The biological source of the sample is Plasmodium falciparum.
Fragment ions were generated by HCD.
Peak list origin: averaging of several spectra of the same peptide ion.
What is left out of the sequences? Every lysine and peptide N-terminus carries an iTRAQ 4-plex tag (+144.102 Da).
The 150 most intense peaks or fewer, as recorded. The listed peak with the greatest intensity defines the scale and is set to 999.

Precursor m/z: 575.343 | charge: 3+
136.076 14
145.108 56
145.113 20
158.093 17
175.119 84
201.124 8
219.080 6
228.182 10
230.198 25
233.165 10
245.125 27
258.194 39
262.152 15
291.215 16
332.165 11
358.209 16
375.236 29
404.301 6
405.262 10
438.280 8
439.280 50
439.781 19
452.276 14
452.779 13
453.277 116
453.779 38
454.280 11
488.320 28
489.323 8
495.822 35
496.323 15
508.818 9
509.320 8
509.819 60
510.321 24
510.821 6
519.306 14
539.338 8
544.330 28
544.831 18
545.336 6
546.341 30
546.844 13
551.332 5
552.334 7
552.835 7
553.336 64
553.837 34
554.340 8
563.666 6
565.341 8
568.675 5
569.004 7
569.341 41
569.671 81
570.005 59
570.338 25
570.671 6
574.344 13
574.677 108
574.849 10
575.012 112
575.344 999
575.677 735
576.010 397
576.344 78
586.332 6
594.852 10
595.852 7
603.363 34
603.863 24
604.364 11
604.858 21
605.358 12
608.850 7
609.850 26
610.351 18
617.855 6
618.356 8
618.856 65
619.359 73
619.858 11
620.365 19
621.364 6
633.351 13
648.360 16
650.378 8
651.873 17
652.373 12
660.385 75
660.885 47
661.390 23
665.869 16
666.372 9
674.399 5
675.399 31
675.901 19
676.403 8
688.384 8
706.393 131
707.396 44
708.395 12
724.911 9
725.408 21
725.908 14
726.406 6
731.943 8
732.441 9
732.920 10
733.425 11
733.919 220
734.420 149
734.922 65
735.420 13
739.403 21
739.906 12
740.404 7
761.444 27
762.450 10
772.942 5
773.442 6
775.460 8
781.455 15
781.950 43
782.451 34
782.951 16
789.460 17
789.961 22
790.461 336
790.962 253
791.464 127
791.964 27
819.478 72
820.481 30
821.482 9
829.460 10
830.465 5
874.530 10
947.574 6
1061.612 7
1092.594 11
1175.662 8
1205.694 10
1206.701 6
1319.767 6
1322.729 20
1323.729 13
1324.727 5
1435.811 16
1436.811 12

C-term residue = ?
Residue: arginine (R).

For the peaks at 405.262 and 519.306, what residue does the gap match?
It works out to 114.044, which fits asparagine (N) (residue mass 114.043).

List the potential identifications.
LFNNKLSMILSR
Est. probability: 99%

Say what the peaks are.
145.108 [intact tag], 158.093 [y1-NH3], 175.119 [y1], 201.124 [int. LS], 219.080 [int. SM], 230.198 [a1], 245.125 [y2-NH3], 258.194 [b1], 262.152 [y2], 332.165 [int. LSM], 358.209 [y3-NH3], 375.236 [y3], 405.262 [b2], 453.277 [b5^2], 453.779 [b5^2 M+1], 454.280 [b5^2 M+2], 488.320 [y4], 489.323 [y4 M+1], 509.819 [b6^2], 510.321 [b6^2 M+1], 510.821 [b6^2 M+2], 519.306 [b3], 544.330 [b7-H2O^2], 544.831 [b7-H2O^2 M+1], 545.336 [b7-H2O^2 M+2], 546.341 [y8^2], 546.844 [y8^2 M+1], 553.336 [b7^2], 553.837 [b7^2 M+1], 554.340 [b7^2 M+2], 569.341 [precursor-H2O^3], 569.671 [precursor-NH3^3], 570.005 [precursor-NH3^3 M+1], 570.338 [precursor-NH3^3 M+2], 570.671 [precursor-NH3^3 M+3], 575.344 [precursor^3], 575.677 [precursor^3 M+1], 576.010 [precursor^3 M+2], 576.344 [precursor^3 M+3], 594.852 [y9-NH3^2], 603.363 [y9^2], 603.863 [y9^2 M+1], 604.364 [int. KLSM], 605.358 [a4], 609.850 [b8-H2O^2], 610.351 [b8-H2O^2 M+1], 618.856 [b8^2], 619.359 [y5], 620.365 [y5 M+1], 621.364 [y5 M+2], 633.351 [b4], 648.360 [int. FNNK], 651.873 [y10-NH3^2], 652.373 [y10-NH3^2 M+1], 660.385 [y10^2], 660.885 [y10^2 M+1], 661.390 [y10^2 M+2], 675.399 [b9^2], 675.901 [b9^2 M+1], 676.403 [b9^2 M+2], 688.384 [y6-H2O], 706.393 [y6], 707.396 [y6 M+1], 708.395 [y6 M+2], 724.911 [y11-H2O^2], 725.408 [y11-NH3^2], 725.908 [y11-NH3^2 M+1], 726.406 [y11-NH3^2 M+2], 731.943 [b10^2], 732.441 [b10^2 M+1], 733.919 [y11^2], 734.420 [y11^2 M+1], 734.922 [y11^2 M+2], 735.420 [y11^2 M+3], 775.460 [b11^2], 819.478 [y7], 820.481 [y7 M+1], 821.482 [y7 M+2], 1319.767 [y10]

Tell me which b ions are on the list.
b1, b2, b3, b4, b5, b6, b7, b8, b9, b10 and b11.

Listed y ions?
y1, y2, y3, y4, y5, y6, y7, y8, y9, y10 and y11.

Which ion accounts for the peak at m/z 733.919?
The signal at m/z 733.919 is annotated y11^2: the last 11 residues (FNNKLSMILSR), charge 2+.